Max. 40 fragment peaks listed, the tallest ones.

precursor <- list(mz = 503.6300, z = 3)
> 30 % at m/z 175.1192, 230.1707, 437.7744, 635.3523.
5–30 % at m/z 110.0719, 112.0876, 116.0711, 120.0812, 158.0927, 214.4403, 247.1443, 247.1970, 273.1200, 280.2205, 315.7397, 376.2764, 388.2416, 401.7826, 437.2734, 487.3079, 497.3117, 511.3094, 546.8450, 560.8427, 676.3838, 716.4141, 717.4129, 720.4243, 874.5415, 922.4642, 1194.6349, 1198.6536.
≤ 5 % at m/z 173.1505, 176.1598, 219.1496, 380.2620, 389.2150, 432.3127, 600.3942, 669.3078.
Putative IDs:
1. [+229.1629]-K[+229.1629]ATDFVVDR (highly likely)
Molecular formula: C62[13C]8H115N15[15N]2O19
Theoretical neutral mass: 1507.8764 Da
Backbone bonds with an ion: 6 of 8
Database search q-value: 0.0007
Observed mass: 1507.868 Da
Peptide ends: one end was not made by the enzyme
Ions assigned: immonium R-NH3 at 112.0876; immonium F at 120.0812; y1-NH3 at 158.0927; y1 at 175.1192; FV-CO internal at 219.1496; cleaved tag at 230.1707; FV internal at 247.1443; y2-NH3 at 273.1200; b3(2+) at 380.2620; y3 at 389.2150; b4(2+) at 437.7744; b5(2+) at 511.3094; b6(2+) at 560.8427; y5 at 635.3523; b4 at 874.5415; y8 at 922.4642

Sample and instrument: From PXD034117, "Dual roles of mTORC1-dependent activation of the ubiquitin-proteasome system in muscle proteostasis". Organism(s): Mus musculus. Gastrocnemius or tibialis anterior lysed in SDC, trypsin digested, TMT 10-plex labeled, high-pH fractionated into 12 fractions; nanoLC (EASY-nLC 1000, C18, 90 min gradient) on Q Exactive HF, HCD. The sample: material: skeletal muscle. The enzyme used for digestion was trypsin. Instrument: Q Exactive HF.